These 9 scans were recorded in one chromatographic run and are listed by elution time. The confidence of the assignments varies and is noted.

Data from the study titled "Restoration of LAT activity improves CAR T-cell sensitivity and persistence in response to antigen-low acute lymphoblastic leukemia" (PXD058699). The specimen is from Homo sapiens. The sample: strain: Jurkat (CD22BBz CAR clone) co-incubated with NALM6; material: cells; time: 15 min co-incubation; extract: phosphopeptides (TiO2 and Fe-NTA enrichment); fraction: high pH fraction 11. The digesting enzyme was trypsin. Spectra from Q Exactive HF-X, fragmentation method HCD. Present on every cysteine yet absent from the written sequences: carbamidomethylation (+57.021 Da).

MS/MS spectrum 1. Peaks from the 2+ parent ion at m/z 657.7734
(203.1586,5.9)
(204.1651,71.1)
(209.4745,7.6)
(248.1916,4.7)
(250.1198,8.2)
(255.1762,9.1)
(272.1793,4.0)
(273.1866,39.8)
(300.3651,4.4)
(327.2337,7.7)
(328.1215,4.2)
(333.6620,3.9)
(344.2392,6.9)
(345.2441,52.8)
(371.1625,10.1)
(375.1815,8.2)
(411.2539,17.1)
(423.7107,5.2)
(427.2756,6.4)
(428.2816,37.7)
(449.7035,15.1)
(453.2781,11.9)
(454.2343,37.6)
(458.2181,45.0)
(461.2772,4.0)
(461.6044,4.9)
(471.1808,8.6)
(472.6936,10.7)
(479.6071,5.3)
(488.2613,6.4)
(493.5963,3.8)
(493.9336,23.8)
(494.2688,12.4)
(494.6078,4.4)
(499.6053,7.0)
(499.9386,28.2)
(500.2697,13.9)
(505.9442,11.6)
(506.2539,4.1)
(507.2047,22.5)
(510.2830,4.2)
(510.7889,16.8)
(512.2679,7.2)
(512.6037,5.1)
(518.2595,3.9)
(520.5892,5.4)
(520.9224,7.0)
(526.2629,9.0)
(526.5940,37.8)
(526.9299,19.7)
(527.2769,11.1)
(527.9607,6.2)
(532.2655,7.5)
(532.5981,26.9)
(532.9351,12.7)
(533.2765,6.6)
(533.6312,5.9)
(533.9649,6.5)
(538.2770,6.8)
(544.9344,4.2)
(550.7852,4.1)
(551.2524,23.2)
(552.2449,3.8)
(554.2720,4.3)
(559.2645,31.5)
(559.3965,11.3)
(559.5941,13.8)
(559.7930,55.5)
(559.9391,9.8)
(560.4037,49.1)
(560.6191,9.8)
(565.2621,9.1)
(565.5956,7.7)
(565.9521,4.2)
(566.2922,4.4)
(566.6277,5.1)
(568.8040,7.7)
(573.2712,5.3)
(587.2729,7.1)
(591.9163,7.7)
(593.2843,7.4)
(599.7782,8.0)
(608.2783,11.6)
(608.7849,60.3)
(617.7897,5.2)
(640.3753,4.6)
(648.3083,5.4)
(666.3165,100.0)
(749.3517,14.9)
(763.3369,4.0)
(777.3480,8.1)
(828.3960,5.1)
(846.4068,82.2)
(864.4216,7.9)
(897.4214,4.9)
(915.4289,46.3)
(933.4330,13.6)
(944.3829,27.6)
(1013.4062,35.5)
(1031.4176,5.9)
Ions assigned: y4 (454.23); y6 +PD (666.32); y6++ (333.66); y8 +PT[Phospho] (944.38); y8++ (472.69); b2 +AK[Label:2H(4)] (204.17); b3 +S[Phospho] (371.16); y7-H3PO4 (749.35); y7-H3PO4++ (375.18); y8-H3PO4 (846.41); y8-H3PO4++ (423.71); y9-H3PO4 (1013.41); y9-H3PO4++ (507.20); y10-H3PO4++ (573.27); b3-H3PO4 (273.19); b5-H3PO4 (551.25); b6-H3PO4 (648.31); b7-H3PO4 (763.34); prec-H3PO4++ (608.78)
Proposed sequence: AK[Label:2H(4)]S[Phospho]PT[Phospho]PDGSER[Label:13C(6)], confident, 99%
Precursor error: +1.8 ppm
Intensity explained: 37%
Species: Homo sapiens

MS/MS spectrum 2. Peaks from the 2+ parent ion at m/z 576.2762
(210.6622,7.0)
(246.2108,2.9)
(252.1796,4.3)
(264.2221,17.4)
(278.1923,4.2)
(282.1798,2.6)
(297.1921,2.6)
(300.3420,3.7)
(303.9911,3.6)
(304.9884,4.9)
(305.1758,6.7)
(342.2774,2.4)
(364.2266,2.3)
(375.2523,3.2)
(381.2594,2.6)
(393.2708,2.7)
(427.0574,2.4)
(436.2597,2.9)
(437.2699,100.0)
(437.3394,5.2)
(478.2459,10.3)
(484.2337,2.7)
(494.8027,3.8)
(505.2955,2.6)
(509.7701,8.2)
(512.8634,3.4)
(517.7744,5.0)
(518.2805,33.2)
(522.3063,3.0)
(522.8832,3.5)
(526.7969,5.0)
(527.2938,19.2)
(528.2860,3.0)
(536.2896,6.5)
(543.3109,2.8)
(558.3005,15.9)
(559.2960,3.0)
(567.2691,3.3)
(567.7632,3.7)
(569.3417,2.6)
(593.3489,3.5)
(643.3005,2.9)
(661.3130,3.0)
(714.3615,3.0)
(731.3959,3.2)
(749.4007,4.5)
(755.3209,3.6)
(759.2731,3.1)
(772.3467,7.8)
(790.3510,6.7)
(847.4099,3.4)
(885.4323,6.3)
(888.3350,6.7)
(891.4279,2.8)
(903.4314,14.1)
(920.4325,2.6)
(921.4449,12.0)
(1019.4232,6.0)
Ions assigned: y2 +LK[Label:2H(4)] (264.22); y3 +E (393.27); y4 +E (522.31); y5 +A (593.35); y9 (1019.42); b3 +K[Label:2H(4)]GD (305.18); b7 (759.27); b8 +E (888.34); y2-H2O (246.21); y3-H2O (375.25); y7-H3PO4 (749.40); y9-H3PO4 (921.44); b7-H3PO4 (661.31); b8-H3PO4 (790.35); b9-H3PO4 (903.43); prec-H3PO4++ (527.29); prec-H2O++ (567.27); prec-NH3++ (567.76)
Proposed sequence: K[Label:2H(4)]GDS[Phospho]SAEELK[Label:2H(4)], possible, 60% / K[Label:2H(4)]GDSS[Phospho]AEELK[Label:2H(4)], possible, 40%
Species: Homo sapiens

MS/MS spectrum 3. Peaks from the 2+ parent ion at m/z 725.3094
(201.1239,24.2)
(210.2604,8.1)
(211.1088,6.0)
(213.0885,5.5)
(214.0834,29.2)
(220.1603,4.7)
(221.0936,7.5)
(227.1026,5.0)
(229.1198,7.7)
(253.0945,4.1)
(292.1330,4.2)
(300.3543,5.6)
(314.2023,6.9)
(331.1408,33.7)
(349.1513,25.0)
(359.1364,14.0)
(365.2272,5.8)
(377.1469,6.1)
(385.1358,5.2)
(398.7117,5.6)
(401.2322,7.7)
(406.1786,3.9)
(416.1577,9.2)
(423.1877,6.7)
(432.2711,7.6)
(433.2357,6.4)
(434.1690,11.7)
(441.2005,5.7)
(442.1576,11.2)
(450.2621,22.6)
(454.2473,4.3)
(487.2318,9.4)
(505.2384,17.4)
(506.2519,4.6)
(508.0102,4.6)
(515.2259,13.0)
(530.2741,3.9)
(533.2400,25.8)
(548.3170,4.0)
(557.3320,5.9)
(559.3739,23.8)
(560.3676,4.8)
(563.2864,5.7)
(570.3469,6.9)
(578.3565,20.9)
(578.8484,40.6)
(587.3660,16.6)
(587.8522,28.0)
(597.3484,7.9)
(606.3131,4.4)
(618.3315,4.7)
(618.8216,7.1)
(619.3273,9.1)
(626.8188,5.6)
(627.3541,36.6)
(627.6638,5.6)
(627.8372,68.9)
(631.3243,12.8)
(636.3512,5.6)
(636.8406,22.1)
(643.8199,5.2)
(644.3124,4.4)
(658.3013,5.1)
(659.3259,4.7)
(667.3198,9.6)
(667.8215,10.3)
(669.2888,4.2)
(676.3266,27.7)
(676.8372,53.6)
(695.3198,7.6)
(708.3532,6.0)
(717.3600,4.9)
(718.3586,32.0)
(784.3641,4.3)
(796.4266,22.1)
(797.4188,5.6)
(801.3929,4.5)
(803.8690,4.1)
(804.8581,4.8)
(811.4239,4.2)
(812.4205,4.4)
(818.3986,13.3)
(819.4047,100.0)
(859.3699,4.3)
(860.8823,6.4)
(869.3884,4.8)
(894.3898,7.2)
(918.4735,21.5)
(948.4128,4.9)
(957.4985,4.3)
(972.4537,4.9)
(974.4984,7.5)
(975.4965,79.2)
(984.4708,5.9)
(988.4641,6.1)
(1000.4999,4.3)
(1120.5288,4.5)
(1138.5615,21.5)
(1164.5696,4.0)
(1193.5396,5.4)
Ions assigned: y2 +YK[Label:2H(4)] (314.20); y3 +S (401.23); y4 +E (530.27); y5 +T (631.32); y6 +S (718.36); y7 +T (819.40); y8 +V (918.47); y9 +G (975.50); y10 +Y (1138.56); y7-H2O (801.39); b3-H3PO4 (214.08); b4-H3PO4 (377.15); b5-H3PO4 (434.17); b6-H3PO4 (533.24); prec-H3PO4++ (676.33)
Proposed sequence: GS[Phospho]SYGVTSTESYK[Label:2H(4)], possible, 55% / GSS[Phospho]YGVTSTESYK[Label:2H(4)], possible, 40%
Species: Homo sapiens

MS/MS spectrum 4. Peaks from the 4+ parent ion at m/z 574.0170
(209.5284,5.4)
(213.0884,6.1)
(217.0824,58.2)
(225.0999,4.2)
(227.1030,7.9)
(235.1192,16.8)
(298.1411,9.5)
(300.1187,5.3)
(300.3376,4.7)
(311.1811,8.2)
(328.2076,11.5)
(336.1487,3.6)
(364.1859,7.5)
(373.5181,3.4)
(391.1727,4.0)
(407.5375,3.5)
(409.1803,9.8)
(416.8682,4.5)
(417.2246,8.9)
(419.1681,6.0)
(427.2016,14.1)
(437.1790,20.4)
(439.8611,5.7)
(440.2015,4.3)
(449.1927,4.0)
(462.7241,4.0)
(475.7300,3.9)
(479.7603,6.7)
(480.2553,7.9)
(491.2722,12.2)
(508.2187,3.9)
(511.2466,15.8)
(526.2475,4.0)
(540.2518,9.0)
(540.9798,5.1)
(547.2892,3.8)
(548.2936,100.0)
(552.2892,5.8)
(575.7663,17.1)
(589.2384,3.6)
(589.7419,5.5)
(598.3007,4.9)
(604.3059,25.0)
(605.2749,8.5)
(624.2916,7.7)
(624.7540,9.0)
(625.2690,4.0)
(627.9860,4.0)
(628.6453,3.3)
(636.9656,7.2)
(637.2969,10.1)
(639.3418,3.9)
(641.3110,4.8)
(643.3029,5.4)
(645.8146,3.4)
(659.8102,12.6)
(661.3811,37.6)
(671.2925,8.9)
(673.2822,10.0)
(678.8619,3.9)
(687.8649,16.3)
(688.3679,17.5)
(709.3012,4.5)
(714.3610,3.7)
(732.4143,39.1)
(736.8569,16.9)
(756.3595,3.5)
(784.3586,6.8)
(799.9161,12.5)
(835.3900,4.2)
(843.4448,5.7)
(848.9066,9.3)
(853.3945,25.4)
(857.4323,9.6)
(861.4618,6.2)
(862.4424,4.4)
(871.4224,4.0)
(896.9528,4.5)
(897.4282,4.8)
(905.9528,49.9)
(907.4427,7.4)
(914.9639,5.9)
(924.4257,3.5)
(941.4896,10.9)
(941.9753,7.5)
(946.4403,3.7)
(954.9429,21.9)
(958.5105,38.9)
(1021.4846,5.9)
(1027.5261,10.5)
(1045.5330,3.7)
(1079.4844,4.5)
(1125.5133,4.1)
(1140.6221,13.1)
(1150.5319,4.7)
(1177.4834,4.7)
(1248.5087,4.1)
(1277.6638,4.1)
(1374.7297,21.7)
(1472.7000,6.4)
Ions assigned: y2 +FR[Label:13C(6)] (328.21); y3 +Y (491.27); y4 +G (548.29); y5 +L (661.38); y6 +A (732.41); y7 +E (861.46); y8 +P (958.51); y8++ (479.76); y9 +S[Phospho] (1125.51); y12 +PHL (1472.70); y12++ (736.86); y14++ +SH (848.91); y16++ +PD (954.94); y16+++ (636.97); b2 +SE (217.08); y2-NH3 (311.18); y7-H2O (843.44); y8-NH3 (941.49); y9-H3PO4 (1027.53); y10-H3PO4 (1140.62); y11-H3PO4 (1277.66); y11-H3PO4++ (639.34); y12-H3PO4 (1374.73); y12-H3PO4++ (687.86); y14-H3PO4++ (799.92); y15-H3PO4++ (857.43); y16-H3PO4++ (905.95); y16-NH3++ (946.44); b11-H2O (1150.53); b11-H2O++ (575.77); int. PD (213.09); int. SH (225.10); int. EP (227.10); int. HP (235.12); int. EPA (298.14); int. PDS (300.12); int. PDSH (437.18); int. PDSHPH (671.29); y16+++ isotope (637.30); y12-H3PO4++ isotope (688.37)
Proposed sequence: SEPAPDSHPHLS[Phospho]PEALGYFR[Label:13C(6)], confident, 99%
Precursor error: +3.5 ppm
Intensity explained: 64%
Species: Homo sapiens

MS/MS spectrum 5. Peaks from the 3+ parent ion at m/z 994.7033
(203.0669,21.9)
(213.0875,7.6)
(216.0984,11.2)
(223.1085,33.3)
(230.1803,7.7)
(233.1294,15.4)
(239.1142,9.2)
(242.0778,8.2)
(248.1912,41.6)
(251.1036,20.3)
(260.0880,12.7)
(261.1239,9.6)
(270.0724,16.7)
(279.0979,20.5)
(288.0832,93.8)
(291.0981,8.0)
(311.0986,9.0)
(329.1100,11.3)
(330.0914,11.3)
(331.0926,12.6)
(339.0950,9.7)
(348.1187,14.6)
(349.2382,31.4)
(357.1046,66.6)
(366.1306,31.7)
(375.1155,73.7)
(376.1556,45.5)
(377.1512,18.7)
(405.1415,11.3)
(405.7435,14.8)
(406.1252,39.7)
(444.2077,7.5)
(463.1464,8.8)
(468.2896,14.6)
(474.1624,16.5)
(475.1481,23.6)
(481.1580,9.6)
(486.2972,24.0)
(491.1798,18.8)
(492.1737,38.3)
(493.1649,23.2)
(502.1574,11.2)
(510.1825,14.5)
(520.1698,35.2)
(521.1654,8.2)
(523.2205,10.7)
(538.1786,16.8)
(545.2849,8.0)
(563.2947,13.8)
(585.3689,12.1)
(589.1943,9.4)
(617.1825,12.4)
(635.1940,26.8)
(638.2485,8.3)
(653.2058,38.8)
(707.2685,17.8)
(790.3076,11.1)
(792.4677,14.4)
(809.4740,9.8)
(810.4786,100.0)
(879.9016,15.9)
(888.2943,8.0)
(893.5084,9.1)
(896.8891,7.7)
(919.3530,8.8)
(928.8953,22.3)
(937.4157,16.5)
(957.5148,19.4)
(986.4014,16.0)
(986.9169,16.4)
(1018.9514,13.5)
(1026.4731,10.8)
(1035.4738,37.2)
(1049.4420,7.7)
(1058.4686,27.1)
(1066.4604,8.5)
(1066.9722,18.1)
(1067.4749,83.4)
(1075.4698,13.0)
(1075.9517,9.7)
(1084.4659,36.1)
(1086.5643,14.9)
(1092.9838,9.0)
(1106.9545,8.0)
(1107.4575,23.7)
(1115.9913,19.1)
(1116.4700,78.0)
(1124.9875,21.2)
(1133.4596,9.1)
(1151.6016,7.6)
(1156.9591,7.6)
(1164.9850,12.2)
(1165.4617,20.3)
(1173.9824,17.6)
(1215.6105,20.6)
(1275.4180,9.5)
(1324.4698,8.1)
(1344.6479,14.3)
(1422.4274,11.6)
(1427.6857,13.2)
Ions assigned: y2 +PK[Label:2H(4)] (248.19); y3 +T (349.24); y4 +H (486.30); y5 +V (585.37); y7 +PQ (810.48); y7++ (405.74); y8 +M[Oxidation] (957.51); y9 +E (1086.56); y10 +E (1215.61); y11 +E (1344.65); y18++ (1165.46); b3 +DGD (288.08); b4 +S (375.12); b5 +Y (538.18); b6 +D (653.21); y2-H2O (230.18); y4-H2O (468.29); y7-H2O (792.47); y10-CH4SO (1151.60); y12-H3PO4 (1427.69); y15-H3PO4++ (928.90); y16-H3PO4++ (986.40); y18-H3PO4++ (1116.47); y18-CH4SO++ (1133.46); y19-H3PO4++ (1173.98); b3-H2O (270.07); b4-H2O (357.10); b5-H2O (520.17); b6-H2O (635.19); a3 (260.09); a5 (510.18); int. DS (203.07); int. DP (213.09); int. SY-CO (223.11); int. PY-CO (233.13); int. HT (239.11); int. SY (251.10); int. PY (261.12); int. YD (279.10); int. DSY-H2O (348.12); int. DSY (366.13); int. DSYD (481.16); int. DPYD (491.18); int. PYDF (523.22); int. PQVHT (563.29)
Proposed sequence: DGDSYDPYDFS[Phospho]DT[Phospho]EEEM[Oxidation]PQVHTPK[Label:2H(4)], confident, 98%
Precursor error: +2.3 ppm
Intensity explained: 56%
Species: Homo sapiens

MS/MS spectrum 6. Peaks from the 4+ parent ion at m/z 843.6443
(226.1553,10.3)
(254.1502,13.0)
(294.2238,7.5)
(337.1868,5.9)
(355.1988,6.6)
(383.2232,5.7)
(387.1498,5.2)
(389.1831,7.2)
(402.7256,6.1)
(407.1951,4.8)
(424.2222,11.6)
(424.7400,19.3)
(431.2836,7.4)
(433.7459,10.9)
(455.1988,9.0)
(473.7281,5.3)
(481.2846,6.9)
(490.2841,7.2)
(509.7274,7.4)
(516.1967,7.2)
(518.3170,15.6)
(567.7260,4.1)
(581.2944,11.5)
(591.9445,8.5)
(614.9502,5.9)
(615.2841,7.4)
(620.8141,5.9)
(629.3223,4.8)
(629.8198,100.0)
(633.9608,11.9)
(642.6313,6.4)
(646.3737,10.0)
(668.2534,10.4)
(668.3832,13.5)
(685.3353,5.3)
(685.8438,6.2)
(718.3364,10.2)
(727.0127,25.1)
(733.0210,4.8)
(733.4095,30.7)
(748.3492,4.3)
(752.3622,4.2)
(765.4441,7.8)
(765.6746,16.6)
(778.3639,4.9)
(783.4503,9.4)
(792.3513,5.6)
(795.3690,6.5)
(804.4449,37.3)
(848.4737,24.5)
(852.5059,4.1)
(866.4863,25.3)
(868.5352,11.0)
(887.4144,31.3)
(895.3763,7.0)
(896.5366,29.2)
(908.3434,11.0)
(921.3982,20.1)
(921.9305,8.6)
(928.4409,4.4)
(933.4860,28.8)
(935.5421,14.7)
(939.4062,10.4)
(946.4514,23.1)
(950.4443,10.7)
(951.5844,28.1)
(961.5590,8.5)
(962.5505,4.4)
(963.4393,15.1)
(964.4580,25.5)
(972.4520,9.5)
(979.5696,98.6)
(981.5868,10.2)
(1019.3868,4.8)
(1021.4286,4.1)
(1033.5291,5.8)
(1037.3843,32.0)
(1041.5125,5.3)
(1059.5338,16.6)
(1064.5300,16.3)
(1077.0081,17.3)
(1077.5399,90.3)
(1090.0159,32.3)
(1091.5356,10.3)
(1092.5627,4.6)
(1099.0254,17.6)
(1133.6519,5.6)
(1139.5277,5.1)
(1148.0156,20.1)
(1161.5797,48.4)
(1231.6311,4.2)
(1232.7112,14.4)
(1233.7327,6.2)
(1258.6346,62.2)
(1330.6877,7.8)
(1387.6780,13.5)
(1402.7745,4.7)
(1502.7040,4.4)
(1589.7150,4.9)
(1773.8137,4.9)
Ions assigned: y2 +LR[Label:13C(6)] (294.22); y3 +H (431.28); y4 +S (518.32); y5 +Q (646.37); y6 +S (733.41); y7 +A (804.44); y7++ (402.73); y8 +E (933.49); y9 +M (1064.53); y10 +P (1161.58); y10++ (581.29); y11 +P (1258.63); y11++ (629.82); y12 +E (1387.68); y13 +D (1502.70); y14++ +S (795.37); y16 +PS (1773.81); y16++ (887.41); y16+++ (591.94); y18++ +TS[Phospho] (1021.43); y21++ +PGV (1148.02); y21+++ (765.67); b8 (964.46); b9 +I (1077.54); b11 +PG (1231.63); b12 +V (1330.69); y11-H2O++ (620.81); y12-H2O++ (685.34); y17-H3PO4++ (921.93); y18-H3PO4++ (972.45); y21-H3PO4++ (1099.03); b6-H3PO4 (668.38); b6-H2O (748.35); b7-H3PO4 (765.44); b7-H3PO4++ (383.22); b8-H3PO4 (866.49); b8-H2O (946.45); b8-H3PO4++ (433.75); b8-H2O++ (473.73); b9-H3PO4 (979.57); b9-H2O (1059.53); b9-H3PO4++ (490.28); b11-H3PO4 (1133.65); b12-H3PO4 (1232.71); int. PGV (254.15); int. PGVT (355.20); int. PSSD (387.15); int. EPPM (455.20); int. PSSDE (516.20)
Proposed sequence: T[Phospho]PPR[Label:13C(6)]DLPTIPGVTS[Phospho]PSSDEPPMEASQSHLR[Label:13C(6)], probable, 95%
Precursor error: +4.0 ppm
Intensity explained: 64%
Species: Homo sapiens

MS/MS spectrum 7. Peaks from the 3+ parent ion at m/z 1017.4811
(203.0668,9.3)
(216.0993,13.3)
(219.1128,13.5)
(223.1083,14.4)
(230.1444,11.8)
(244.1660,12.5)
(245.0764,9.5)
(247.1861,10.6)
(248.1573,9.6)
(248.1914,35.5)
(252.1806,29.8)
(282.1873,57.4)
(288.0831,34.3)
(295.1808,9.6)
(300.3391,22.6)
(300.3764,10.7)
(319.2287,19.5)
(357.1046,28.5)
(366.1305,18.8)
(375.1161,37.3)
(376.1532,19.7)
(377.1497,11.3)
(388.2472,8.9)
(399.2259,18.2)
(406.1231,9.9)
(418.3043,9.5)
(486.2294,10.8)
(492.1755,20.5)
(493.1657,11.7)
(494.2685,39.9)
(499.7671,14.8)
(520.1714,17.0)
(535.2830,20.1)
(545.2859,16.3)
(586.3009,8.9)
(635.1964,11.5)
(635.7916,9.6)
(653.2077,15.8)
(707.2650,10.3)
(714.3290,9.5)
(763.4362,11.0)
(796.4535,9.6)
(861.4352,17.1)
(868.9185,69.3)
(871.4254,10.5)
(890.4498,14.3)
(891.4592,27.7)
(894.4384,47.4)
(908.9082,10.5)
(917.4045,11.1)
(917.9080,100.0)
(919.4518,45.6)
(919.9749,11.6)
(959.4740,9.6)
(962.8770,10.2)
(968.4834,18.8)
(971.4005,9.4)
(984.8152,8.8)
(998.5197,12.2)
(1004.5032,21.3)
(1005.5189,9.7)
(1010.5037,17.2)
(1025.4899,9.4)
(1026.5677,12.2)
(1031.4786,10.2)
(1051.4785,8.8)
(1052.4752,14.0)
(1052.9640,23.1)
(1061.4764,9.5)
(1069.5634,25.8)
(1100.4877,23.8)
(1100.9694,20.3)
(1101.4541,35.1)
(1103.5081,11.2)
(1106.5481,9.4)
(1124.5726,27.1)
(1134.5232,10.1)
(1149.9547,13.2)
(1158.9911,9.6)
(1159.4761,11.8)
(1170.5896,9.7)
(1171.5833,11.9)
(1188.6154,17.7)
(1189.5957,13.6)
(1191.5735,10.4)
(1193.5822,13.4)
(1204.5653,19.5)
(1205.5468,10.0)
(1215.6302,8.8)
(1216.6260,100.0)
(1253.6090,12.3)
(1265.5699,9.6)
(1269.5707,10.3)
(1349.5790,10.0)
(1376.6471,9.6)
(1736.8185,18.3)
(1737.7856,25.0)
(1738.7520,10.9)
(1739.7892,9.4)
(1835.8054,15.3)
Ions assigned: y3 +PAK[Label:2H(4)] (319.23); y4 +S[Phospho] (486.23); y6 +LD (714.33); y10 (1204.57); y15++ (917.91); b2 +DK[Label:2H(4)] (248.16); b9 (998.52); b9++ (499.77); b10 +A (1069.56); b10++ (535.28); b11 +F (1216.63); b18++ (1031.48); y4-H3PO4 (388.25); y7-H3PO4 (763.44); y9-NH3 (1100.49); y15-H3PO4 (1736.82); y15-H3PO4++ (868.92); y15-H2O++ (908.91); b2-H2O (230.14); prec-H3PO4+++ (984.82)
Proposed sequence: DK[Label:2H(4)]ENTGVLHAFPPCEFSQQFLDS[Phospho]PAK[Label:2H(4)], probable, 90%
Precursor error: +2.7 ppm
Intensity explained: 28%
Species: Homo sapiens

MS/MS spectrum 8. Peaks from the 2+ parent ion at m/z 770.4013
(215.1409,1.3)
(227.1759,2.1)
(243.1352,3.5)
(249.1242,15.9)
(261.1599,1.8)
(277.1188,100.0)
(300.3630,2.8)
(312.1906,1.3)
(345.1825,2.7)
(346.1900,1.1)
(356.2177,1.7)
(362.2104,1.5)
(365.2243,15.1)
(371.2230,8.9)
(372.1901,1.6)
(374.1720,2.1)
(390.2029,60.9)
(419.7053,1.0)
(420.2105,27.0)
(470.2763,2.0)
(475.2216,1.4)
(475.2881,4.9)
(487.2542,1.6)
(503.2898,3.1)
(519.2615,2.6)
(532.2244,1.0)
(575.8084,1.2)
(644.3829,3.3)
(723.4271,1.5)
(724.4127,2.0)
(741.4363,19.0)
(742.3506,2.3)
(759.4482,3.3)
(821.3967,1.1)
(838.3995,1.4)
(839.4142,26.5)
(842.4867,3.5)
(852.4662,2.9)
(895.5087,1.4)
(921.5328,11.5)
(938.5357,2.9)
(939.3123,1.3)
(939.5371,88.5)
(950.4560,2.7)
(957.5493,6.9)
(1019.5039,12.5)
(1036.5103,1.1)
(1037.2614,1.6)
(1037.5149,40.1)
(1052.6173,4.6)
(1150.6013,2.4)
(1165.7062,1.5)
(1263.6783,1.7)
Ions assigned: y3 +PSR[Label:13C(6)] (365.22); y4 +S[Phospho] (532.22); y7 +PPL (839.41); y7++ (420.21); y9 +PT (1037.51); y9++ (519.26); y10 +L (1150.60); y10++ (575.81); y11 +L (1263.68); b2 +FE (277.12); b3 +L (390.20); b4 +L (503.29); y6-H3PO4 (644.38); y7-H3PO4 (741.44); y7-H2O (821.40); y7-H3PO4++ (371.22); y8-H3PO4 (842.49); y9-H3PO4 (939.54); y9-H2O (1019.50); y9-H3PO4++ (470.28); y10-H3PO4 (1052.62); y11-H3PO4 (1165.71); b3-H2O (372.19); a2 (249.12); a3 (362.21); int. EL-CO (215.14); int. LL (227.18); int. EL (243.14); int. LPT (312.19); int. ELL (356.22)
Proposed sequence: FELLPTPPLS[Phospho]PSR[Label:13C(6)], confident, 99%
Precursor error: +2.5 ppm
Intensity explained: 88%

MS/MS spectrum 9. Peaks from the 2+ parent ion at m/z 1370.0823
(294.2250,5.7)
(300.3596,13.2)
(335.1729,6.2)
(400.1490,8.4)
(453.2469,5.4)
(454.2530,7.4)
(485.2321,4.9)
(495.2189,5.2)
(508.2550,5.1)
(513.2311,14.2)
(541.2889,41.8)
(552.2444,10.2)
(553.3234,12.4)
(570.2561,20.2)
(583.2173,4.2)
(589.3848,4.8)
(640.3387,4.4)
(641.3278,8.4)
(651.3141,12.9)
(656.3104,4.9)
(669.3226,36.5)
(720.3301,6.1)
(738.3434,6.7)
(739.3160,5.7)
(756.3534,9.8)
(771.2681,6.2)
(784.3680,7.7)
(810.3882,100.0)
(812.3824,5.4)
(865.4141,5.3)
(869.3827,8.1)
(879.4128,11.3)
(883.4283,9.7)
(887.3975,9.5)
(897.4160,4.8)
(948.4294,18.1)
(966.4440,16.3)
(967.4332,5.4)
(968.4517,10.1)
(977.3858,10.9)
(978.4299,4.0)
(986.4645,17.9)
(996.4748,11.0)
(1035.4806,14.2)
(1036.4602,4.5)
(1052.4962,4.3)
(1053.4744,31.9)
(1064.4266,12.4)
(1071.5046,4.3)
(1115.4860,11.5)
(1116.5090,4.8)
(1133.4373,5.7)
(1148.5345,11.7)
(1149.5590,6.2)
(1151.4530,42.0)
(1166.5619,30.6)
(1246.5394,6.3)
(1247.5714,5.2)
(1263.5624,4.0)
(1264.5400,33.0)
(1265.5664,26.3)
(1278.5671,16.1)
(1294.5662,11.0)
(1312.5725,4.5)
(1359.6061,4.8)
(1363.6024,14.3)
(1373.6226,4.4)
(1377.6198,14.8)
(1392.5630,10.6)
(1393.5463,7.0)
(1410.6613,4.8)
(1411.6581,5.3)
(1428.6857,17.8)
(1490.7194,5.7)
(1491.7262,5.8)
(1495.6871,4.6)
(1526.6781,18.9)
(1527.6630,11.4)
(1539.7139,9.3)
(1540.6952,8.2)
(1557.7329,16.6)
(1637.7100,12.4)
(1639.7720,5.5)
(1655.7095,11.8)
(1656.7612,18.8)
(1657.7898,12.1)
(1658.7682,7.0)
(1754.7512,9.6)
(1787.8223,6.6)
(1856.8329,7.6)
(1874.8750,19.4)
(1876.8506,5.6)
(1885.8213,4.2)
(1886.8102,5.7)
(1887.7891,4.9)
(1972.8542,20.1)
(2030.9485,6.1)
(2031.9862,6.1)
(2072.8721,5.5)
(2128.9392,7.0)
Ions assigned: y2 +LR[Label:13C(6)] (294.23); y3 +C (454.25); y4 +S (541.29); y5 +D (656.31); y7 +PG (810.39); y8 +S[Phospho] (977.39); y9 +S (1064.43); y10 +S (1151.45); y11 +L (1264.54); y12 +V (1363.60); y13 +Y (1526.68); y14 +E (1655.71); y15 +V (1754.75); y16 +M (1885.82); y17 +S (1972.85); y18++ +V (1036.46); y19 +G (2128.94); y8-H3PO4 (879.41); y9-H3PO4 (966.44); y10-H3PO4 (1053.47); y10-H2O (1133.44); y11-H3PO4 (1166.56); y11-H2O (1246.54); y13-H3PO4 (1428.69); y14-H3PO4 (1557.73); y14-H2O (1637.71); y15-NH3++ (869.38); y16-H3PO4 (1787.82); y17-H3PO4 (1874.88); y17-NH3++ (978.43); y19-H3PO4 (2030.95); b5-H3PO4 (400.15); b6-H3PO4 (513.23); b7-H3PO4 (570.26); b8-H3PO4 (669.32); b9-H3PO4 (756.35); b10-H3PO4 (887.40); b11-H3PO4 (986.46); b12-H3PO4 (1115.49); b13-H3PO4 (1278.57); b14-H3PO4 (1377.62); b15-H3PO4 (1490.72); b15-H3PO4 isotope (1491.73); y16 isotope (1886.81)
Proposed sequence: S[Phospho]ESGGLGVSMVEYVLSSS[Phospho]PGDSCLR[Label:13C(6)], likely, 70% / SES[Phospho]GGLGVSMVEYVLSSS[Phospho]PGDSCLR[Label:13C(6)], unlikely, 30%
Species: Homo sapiens